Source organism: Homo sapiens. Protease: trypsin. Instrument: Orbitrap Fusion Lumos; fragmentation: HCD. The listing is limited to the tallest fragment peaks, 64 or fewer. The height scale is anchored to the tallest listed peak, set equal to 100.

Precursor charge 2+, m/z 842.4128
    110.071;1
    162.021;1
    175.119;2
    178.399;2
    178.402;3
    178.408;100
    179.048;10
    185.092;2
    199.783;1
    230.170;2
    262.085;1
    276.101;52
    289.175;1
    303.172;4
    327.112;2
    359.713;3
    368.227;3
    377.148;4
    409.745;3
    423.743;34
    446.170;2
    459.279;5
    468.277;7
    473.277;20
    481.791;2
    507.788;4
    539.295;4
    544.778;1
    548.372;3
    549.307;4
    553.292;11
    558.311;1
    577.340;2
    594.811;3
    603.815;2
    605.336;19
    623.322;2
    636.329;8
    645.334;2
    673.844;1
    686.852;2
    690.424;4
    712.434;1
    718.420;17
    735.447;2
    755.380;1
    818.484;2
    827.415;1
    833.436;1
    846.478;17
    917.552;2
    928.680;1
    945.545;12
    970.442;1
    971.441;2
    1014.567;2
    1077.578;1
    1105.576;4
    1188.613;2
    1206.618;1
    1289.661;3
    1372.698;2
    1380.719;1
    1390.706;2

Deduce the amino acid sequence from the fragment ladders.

Precursor: m/z 842.4128; charge: 2+; neutral mass: 1682.811 Da.

y series, read from the C-terminus, starting from water plus a proton (19.018):
y1 179.048: +160.030 = C(+57.02)
y2 276.101: +97.053 = P
y3 377.148: +101.047 = T
The gap from the last y ion to the whole peptide (MH+) is 1306.67, which corresponds to a gap of unknown composition

The b ions, taken from the N-terminus, build up from a proton (1.007):
b1 468.277: +467.270 = Y with the terminal +304.21
b2 605.336: +137.059 = H
b3 718.420: +113.084 = L/I
b4 846.478: +128.058 = Q
b5 945.545: +99.067 = V
b6 1105.576: +160.031 = C(+57.02)
b7 1206.618: +101.042 = T

Given the precursor mass, the b ion at 1206.618 and the y ion at 377.148 break bonds that are 101.06 apart: T

Peptide match [+304.2071]-YHIQVC[+57.0215]TTTPC[+57.0215]; calc. mass 1682.808 Da. These steps cannot tell L from I.

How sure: very strong, 99%
Labelled peaks:
* 110.071 = imm. H
* 179.048 = y1
* 262.085 = C[+57.0215]T internal
* 276.101 = y2
* 377.148 = y3
* 468.277 = b1
* 473.277 = b5++
* 544.778 = b6-NH3++
* 553.292 = b6++
* 577.340 = a2
* 594.811 = b7-H2O++
* 603.815 = b7++
* 605.336 = b2
* 645.334 = b8-H2O++
* 690.424 = a3
* 718.420 = b3
* 818.484 = a4
* 846.478 = b4
* 917.552 = a5
* 945.545 = b5
* 1077.578 = a6
* 1105.576 = b6
* 1188.613 = b7-H2O
* 1206.618 = b7
* 1289.661 = b8-H2O
* 1390.706 = b9-H2O